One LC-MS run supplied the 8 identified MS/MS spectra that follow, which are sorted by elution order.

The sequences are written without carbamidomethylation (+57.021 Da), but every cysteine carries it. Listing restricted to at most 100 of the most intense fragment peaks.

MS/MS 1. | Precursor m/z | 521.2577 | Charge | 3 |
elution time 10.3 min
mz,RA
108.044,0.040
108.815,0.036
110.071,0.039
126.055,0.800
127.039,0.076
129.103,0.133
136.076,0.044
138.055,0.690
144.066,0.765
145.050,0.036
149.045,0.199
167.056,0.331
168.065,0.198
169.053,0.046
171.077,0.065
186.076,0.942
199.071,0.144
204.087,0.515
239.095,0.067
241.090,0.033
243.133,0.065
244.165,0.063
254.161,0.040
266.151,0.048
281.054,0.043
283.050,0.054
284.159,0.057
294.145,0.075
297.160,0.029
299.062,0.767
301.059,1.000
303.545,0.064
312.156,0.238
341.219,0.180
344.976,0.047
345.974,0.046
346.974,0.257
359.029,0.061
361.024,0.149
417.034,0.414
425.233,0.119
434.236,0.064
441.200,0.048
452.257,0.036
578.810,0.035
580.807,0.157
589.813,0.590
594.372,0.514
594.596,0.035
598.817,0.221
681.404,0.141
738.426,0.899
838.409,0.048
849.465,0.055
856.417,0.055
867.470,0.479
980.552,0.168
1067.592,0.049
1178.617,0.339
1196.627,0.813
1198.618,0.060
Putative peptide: ESLEGSPRPPK and O-linked sugar of composition HexNAc1Hex1 (+365.132 Da), position not fixed by the fragments [90%]
Ion assignments:
y1-H2O 129.10
HexNAc fragment 138.06
HexNAc fragment 144.07
HexNAc-2H2O 168.07
HexNAc-H2O 186.08
b2-H2O 199.07
HexNAc 204.09
internal-LE 243.13
y2 244.17
internal-PR 254.16
b3-H2O 312.16
y3 341.22
y8-H2O^2+ 425.23
y8^2+ 434.24
b4-H2O 441.20
y5 594.37
Y0^2+ 598.82
y6 681.40
y7 738.43
b8-H2O 838.41
y8-H2O 849.47
b8 856.42
y8 867.47
y9 980.55
y10 1067.59
Y0 1196.63

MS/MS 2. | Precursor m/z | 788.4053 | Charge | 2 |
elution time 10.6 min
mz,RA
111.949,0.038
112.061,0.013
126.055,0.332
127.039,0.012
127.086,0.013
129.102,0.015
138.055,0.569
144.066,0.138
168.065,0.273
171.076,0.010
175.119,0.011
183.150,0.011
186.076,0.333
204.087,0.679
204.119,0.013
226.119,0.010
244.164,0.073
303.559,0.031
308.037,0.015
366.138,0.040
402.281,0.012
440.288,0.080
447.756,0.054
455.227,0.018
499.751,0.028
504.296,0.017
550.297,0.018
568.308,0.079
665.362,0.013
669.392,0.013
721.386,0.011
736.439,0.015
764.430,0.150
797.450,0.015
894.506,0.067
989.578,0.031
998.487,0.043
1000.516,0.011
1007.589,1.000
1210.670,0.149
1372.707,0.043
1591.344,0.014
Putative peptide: IPQT(+568.21)QPVPK [90%]
Modified residues: O-linked sugar of composition HexNAc2Hex1 on T4
From protein: Target of Nesh-SH3 (ABI3BP, Q7Z7G0)
Species: Homo sapiens
Ion assignments:
y1-H2O 129.10
HexNAc fragment 138.06
HexNAc fragment 144.07
HexNAc-2H2O 168.07
a2 183.15
HexNAc-H2O 186.08
HexNAc 204.09
internal-PQ 226.12
y2 244.16
HexHexNAc 366.14
y4 440.29
y8^2+ 447.76
internal-PQTQ 455.23
Y0^2+ 504.30
b5-H2O 550.30
b5 568.31
b6 665.36
y6 669.39
a7 736.44
b7 764.43
y7 797.45
y8 894.51
Y0 1007.59
Y1 1210.67

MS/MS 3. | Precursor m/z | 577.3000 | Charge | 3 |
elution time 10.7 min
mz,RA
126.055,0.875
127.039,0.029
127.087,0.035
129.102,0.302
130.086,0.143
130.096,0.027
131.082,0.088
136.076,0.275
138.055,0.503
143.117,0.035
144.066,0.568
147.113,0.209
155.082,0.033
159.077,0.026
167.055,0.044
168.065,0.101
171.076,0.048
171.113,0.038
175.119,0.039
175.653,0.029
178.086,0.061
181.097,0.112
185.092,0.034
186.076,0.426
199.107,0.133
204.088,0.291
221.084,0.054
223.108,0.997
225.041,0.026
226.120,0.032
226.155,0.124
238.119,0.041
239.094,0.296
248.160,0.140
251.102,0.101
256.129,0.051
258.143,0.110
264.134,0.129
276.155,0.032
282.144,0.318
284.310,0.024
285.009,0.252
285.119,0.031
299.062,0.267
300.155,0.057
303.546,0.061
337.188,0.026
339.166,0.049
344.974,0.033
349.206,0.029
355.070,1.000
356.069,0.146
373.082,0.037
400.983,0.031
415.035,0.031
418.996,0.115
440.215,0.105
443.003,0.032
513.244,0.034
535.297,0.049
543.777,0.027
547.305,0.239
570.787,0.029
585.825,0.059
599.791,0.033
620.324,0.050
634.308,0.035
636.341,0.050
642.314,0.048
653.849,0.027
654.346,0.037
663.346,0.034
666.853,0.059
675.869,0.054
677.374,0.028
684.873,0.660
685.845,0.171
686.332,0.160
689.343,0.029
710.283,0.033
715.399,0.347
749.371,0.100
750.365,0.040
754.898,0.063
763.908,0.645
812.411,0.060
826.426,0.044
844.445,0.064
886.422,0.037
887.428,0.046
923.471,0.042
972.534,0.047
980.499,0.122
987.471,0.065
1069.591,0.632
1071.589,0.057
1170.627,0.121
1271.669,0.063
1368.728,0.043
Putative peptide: SAPTTPKEPAPTTTK and O-linked sugar of composition HexNAc1 (+203.079 Da), position not fixed by the fragments [90%]
Ion assignments:
y1-H2O 129.10
y1-NH3 130.09
a2 131.08
HexNAc fragment 138.06
HexNAc fragment 144.07
y1 147.11
b2 159.08
HexNAc-2H2O 168.07
internal-PT-CO 171.11
internal-PT-H2O 181.10
HexNAc-H2O 186.08
internal-PT 199.11
HexNAc 204.09
internal-PK 226.16
b3-H2O 238.12
y2 248.16
b3 256.13
internal-KE 258.14
internal-PTT-H2O 282.14
internal-PTT 300.16
b4-H2O 339.17
y3 349.21
b5-H2O 440.22
y10^2+ 535.30
y5 547.31
y11^2+ 585.83
y12^2+ 636.34
internal-PTTPKE 654.35
y13-H2O^2+ 675.87
y13^2+ 684.87
y7 715.40
Y0^2+ 763.91
b8 812.41
y8-H2O 826.43
y8 844.45
y9 972.53
b10 980.50
y10 1069.59
y11 1170.63
y12 1271.67
y13 1368.73

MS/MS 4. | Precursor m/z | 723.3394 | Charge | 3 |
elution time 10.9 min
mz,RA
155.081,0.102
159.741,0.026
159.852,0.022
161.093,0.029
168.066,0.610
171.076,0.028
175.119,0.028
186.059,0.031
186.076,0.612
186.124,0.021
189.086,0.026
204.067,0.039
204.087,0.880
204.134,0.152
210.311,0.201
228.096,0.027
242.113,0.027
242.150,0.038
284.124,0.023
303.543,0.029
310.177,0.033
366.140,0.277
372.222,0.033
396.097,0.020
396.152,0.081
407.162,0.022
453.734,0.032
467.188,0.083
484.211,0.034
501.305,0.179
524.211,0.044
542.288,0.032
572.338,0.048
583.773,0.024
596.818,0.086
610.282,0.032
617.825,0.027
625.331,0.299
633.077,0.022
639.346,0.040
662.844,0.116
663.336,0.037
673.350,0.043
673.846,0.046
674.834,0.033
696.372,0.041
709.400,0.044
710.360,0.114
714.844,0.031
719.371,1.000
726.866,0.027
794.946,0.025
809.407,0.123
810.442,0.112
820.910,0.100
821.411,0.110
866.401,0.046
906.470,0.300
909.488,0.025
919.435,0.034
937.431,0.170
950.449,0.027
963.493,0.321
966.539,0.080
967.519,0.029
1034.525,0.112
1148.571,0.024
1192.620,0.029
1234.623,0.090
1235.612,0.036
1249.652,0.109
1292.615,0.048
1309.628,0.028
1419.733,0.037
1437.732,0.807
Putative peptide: STGPEGVTHAPSLGK plus O-linked sugar of composition HexNAc2Hex2 (+730.264 Da), site not determined [90%]
Ion assignments:
internal-GP 155.08
a2 161.09
HexNAc-2H2O 168.07
b2-H2O 171.08
HexNAc-H2O 186.08
y2-H2O 186.12
b2 189.09
HexNAc 204.09
y2 204.13
b3-H2O 228.10
y5-H2O^2+ 242.15
internal-GPE 284.12
HexHexNAc 366.14
y5 501.31
y6 572.34
y12^2+ 596.82
b7-H2O 610.28
y13^2+ 625.33
y7 709.40
Y0^2+ 719.37
y8 810.44
Y1^2+ 820.91
Y1^2+ isotope 821.41
b9 866.40
b10-H2O 919.44
b10 937.43
y10 966.54
y12 1192.62
b13 1234.62
y13 1249.65
Y0 1437.73

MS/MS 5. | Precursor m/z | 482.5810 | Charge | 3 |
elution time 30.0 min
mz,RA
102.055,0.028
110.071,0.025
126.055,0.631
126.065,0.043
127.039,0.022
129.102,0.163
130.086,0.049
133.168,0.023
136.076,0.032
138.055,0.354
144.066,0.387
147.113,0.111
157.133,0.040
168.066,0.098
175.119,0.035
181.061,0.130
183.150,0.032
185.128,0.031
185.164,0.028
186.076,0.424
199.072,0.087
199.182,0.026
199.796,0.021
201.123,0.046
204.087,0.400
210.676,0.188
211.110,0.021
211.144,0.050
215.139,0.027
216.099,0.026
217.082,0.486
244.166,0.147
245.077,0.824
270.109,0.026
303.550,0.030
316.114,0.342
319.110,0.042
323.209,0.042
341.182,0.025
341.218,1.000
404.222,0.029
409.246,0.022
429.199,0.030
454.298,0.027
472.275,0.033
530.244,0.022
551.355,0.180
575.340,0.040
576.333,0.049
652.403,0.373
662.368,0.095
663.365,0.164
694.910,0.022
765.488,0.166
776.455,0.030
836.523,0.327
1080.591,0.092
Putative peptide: DEAIT(+365.13)PLPPK [90%]
Modified residues: O-linked sugar of composition HexNAc1Hex1 on T5
From protein: Mimecan (OGN, P20774)
Species: Homo sapiens
Ion assignments:
E immonium 102.06
y1-H2O 129.10
y1-NH3 130.09
HexNAc fragment 138.06
HexNAc fragment 144.07
y1 147.11
internal-AI-CO 157.13
HexNAc-2H2O 168.07
internal-PL-CO 183.15
internal-AI 185.13
HexNAc-H2O 186.08
HexNAc 204.09
internal-PL 211.14
internal-IT 215.14
a2 217.08
y2 244.17
b2 245.08
b3 316.11
y3-H2O 323.21
y3 341.22
internal-TPLP 409.25
b4 429.20
y4 454.30
b5 530.24
y5 551.36
y6 652.40
y7 765.49
y8 836.52
Y0 1080.59

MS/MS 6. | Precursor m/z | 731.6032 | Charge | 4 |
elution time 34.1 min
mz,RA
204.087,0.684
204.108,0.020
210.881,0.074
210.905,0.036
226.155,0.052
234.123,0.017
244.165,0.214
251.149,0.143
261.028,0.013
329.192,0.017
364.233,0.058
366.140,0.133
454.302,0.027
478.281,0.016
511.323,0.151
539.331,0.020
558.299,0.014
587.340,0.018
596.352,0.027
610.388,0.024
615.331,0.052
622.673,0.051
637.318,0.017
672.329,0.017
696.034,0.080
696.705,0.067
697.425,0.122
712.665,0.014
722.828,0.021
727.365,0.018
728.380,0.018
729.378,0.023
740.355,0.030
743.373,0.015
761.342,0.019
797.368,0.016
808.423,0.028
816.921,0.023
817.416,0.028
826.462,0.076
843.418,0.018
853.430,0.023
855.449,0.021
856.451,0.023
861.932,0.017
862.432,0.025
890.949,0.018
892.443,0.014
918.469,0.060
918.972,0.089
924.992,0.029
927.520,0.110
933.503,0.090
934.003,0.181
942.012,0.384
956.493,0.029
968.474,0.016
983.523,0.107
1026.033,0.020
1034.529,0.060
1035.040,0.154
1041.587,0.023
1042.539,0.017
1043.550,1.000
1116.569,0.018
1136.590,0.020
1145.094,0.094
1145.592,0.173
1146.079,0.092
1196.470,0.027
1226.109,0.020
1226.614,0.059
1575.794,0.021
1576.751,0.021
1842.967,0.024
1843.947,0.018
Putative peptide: LHINHNN(+1038.38)LTESVGPLPK isolated at M+2 [90%]
Modified residues: an N-glycan of composition HexNAc2Hex3Fuc1 on N7
From protein: Lumican (LUM, P51884)
Species: Homo sapiens
Ion assignments:
HexNAc 204.09
y2-H2O 226.16
y2 244.17
b2 251.15
b3 364.23
HexHexNAc 366.14
y4 454.30
b4 478.28
y5 511.32
a5 587.34
y6 610.39
b5 615.33
b11^2+ 637.32
Y1^3+ 696.03
y7 697.43
b6 729.38
y15-NH3^2+ 808.42
y8 826.46
b7 843.42
y9 927.52
Y0^2+ 942.01
b8 956.49
Y1^2+ 1043.55
Y1+Fuc^2+ 1116.57
Y2^2+ 1145.09
Y2^2+ isotope 1145.59
Y3^2+ 1226.11
Y3^2+ isotope 1226.61

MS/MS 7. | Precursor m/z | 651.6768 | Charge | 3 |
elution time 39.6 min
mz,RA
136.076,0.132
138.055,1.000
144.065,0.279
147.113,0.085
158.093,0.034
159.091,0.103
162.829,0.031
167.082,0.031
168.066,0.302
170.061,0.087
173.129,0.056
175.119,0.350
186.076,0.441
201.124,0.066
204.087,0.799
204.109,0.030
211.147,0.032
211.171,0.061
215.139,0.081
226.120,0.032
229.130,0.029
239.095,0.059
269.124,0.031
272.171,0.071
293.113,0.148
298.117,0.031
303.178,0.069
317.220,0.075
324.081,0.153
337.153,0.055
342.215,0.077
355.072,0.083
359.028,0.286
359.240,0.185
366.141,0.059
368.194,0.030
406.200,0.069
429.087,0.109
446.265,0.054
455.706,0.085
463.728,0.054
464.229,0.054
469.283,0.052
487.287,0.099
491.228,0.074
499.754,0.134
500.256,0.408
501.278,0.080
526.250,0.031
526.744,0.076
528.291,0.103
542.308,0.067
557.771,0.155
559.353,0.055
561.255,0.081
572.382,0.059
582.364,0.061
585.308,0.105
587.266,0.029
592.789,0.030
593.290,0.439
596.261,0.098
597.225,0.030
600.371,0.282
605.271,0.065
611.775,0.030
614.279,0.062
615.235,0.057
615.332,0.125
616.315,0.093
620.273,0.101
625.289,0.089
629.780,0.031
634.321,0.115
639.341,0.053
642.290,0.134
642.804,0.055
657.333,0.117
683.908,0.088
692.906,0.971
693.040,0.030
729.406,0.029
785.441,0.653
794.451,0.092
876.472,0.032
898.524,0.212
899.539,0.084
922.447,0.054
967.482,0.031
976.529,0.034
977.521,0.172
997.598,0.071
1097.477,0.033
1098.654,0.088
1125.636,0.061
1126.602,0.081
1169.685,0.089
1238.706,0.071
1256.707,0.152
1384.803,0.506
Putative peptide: KSATVIPEIEGIK + O-linked sugar of composition HexNAc2Hex1 (+568.212 Da) (site open) [90%]
Ion assignments:
HexNAc fragment 138.06
HexNAc fragment 144.07
y1 147.11
HexNAc-2H2O 168.07
internal-TV-CO 173.13
HexNAc-H2O 186.08
internal-TV 201.12
HexNAc 204.09
internal-IP 211.15
y3 317.22
HexHexNAc 366.14
y4 446.27
b5-H2O 469.28
b5 487.29
internal-PEIEG 526.25
y5-NH3 542.31
y5 559.35
a6 572.38
b6-H2O 582.36
b6 600.37
internal-PEIEGI 639.34
Y0^2+ 692.91
y7 785.44
Y1^2+ 794.45
y8 898.52
y9 997.60
y10 1098.65
b11 1125.64
y11 1169.69
b12 1238.71
y12 1256.71
Y0 1384.80

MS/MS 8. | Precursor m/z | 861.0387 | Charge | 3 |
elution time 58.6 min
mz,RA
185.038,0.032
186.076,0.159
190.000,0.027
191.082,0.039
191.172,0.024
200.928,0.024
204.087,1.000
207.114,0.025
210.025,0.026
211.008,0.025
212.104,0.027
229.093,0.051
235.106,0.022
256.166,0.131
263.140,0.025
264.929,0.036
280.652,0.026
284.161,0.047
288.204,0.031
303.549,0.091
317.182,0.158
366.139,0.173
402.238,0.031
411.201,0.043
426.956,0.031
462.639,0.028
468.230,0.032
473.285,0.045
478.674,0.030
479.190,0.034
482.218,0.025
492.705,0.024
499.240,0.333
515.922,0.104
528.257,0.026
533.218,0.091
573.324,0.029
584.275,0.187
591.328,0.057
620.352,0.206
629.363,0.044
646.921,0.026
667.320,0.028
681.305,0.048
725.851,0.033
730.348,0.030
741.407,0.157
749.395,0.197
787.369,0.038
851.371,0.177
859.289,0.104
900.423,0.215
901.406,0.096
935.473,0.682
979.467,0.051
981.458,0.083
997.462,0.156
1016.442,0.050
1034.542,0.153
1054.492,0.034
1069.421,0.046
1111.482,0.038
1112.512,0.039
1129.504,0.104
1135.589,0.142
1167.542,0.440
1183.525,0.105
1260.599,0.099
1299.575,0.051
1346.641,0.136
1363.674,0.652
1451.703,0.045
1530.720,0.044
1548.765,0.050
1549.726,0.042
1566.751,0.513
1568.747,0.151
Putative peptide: N(+1216.42)NTVWEFANIR isolated at M+1 [90%]
Modified residues: an N-glycan of composition HexNAc2Hex5 on N1
From protein: Olfactomedin-like protein 1 (OLFML1, Q6UWY5)
Species: Homo sapiens
Ion assignments:
HexNAc-H2O 186.08
HexNAc 204.09
b2 229.09
y2 288.20
HexHexNAc 366.14
b4-H2O 411.20
y4 473.29
y5 620.35
y6 749.40
y7 935.47
y8 1034.54
y9 1135.59
Y0 1363.67
Y1 1566.75

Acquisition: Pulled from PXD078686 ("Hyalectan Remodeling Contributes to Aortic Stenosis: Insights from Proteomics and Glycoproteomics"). In terms of species, the sample is from Homo sapiens. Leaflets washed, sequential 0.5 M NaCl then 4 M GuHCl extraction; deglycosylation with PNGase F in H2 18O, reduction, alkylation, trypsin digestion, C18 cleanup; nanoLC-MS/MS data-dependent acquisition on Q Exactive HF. Recorded for this sample: material: aortic valve leaflet; extract: 4 M guanidine hydrochloride extract (core matrisome), deglycosylated. Digestion enzyme: trypsin. Instrument: Q Exactive HF (fragmentation by HCD).